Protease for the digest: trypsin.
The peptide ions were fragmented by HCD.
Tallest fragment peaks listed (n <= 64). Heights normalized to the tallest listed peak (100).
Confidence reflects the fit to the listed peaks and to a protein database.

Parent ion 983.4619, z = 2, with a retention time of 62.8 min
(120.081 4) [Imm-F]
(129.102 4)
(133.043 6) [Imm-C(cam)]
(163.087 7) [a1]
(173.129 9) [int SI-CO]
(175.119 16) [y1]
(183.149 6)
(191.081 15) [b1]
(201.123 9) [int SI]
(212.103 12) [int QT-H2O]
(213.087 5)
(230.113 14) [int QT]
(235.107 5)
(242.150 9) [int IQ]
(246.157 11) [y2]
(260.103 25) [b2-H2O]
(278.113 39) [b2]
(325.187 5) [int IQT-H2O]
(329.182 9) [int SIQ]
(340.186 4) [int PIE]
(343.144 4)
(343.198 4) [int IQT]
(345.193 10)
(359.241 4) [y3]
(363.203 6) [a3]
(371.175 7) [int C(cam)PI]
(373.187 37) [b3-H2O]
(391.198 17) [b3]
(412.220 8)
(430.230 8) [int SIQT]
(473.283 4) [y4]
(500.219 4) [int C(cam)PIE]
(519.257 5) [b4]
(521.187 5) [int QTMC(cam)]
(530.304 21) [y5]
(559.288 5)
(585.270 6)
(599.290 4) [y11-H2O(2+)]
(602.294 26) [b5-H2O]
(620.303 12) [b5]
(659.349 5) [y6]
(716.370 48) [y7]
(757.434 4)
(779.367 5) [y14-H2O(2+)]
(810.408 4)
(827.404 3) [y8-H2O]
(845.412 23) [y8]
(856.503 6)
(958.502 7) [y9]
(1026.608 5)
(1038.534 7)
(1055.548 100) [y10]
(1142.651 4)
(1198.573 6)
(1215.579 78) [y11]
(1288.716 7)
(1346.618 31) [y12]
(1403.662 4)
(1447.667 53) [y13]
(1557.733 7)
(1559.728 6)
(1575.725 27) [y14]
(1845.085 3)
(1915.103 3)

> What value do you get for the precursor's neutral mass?
It is 1964.909 Da, since (m/z − 1.00728) × 2 gives that value.

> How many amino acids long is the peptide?
It has 17 residues.

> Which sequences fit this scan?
{"(carb)-FSIQTMC(cam)PIEGEGNIAR": "confident, 99%"}

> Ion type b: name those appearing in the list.
b1, b2, b3, b4 and b5.